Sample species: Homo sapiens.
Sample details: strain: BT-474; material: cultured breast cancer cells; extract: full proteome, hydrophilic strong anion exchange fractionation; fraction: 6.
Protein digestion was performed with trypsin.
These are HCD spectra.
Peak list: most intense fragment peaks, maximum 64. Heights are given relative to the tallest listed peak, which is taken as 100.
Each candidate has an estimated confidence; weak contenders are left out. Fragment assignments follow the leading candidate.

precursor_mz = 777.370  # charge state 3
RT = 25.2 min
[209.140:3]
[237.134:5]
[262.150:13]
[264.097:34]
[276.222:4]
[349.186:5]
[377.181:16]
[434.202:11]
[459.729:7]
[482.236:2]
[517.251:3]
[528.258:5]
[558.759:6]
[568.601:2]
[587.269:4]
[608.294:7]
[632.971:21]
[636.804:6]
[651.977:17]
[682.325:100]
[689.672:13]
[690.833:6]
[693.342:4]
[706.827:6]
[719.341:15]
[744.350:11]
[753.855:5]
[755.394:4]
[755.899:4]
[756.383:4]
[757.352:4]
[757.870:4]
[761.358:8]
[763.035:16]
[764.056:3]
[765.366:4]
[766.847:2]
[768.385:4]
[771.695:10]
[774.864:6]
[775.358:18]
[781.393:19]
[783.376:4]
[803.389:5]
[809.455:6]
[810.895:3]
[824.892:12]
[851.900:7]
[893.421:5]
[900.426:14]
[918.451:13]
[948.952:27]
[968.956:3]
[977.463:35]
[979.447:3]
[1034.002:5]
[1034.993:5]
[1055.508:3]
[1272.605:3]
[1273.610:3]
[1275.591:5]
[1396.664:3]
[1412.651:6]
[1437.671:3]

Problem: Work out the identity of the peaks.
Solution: y2 +SR = 262.150; y6 = 682.325; y7 +V = 781.393; y8 +H = 918.451; y8(2+) = 459.729; y9 +H = 1055.508; y12(2+) +PPM = 690.833; y13 +G = 1437.671; y13(2+) = 719.341; y14(2+) +Q = 783.376; y15(2+) +H = 851.900; y16(2+) +P = 900.426; y17(2+) +P = 948.952; y18(2+) +G = 977.463; y18(3+) = 651.977; y19(2+) +L = 1034.002; y19(3+) = 689.672; b2 +[Carbamyl]-GY = 264.097; b3 +L = 377.181; b4 +G = 434.202; b7 +PPH = 765.366; b8 +Q = 893.421; b12 = 1275.591; b13 +H = 1412.651; b13(2+) = 706.827; b14(2+) +H = 775.358; b15(2+) +V = 824.892; y14-NH3(2+) = 774.864; y18-NH3(2+) = 968.956; b14-NH3(2+) = 766.847; a3 = 349.186; prec-NH3(3+) = 771.695; internal HV-CO = 209.140; internal HV = 237.134; internal PPHQG = 517.251

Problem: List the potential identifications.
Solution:
#1 [Carbamyl]-GYLGPPHQGPPMHHVPGHESR: very strong